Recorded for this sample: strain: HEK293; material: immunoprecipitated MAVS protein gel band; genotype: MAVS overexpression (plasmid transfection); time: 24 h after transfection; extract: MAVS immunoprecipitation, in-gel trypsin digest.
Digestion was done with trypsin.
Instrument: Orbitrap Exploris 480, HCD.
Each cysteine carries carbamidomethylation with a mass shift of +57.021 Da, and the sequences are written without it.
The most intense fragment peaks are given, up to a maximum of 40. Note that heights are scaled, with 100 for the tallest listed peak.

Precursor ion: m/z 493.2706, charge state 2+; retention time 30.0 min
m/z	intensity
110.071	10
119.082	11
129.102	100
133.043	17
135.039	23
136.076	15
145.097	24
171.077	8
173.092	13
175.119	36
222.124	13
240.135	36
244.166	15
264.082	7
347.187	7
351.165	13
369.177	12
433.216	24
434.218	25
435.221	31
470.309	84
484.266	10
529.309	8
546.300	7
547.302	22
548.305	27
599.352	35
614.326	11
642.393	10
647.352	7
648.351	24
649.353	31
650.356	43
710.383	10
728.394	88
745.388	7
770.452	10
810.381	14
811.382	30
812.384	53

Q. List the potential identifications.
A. EKEEPVVR [very strong]

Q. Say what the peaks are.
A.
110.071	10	none
119.082	11	none
129.102	100	none
133.043	17	none
135.039	23	none
136.076	15	none
145.097	24	none
171.077	8	none
173.092	13	none
175.119	36	y1
222.124	13	none
240.135	36	b2-H2O
244.166	15	none
264.082	7	none
347.187	7	none
351.165	13	none
369.177	12	b3-H2O
433.216	24	none
434.218	25	none
435.221	31	none
470.309	84	y4
484.266	10	prec-H2O^2+
529.309	8	none
546.300	7	none
547.302	22	none
548.305	27	none
599.352	35	y5
614.326	11	none
642.393	10	none
647.352	7	none
648.351	24	none
649.353	31	none
650.356	43	none
710.383	10	y6-H2O
728.394	88	y6
745.388	7	none
770.452	10	none
810.381	14	none
811.382	30	none
812.384	53	none

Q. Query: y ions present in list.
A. y1, y4, y5 and y6.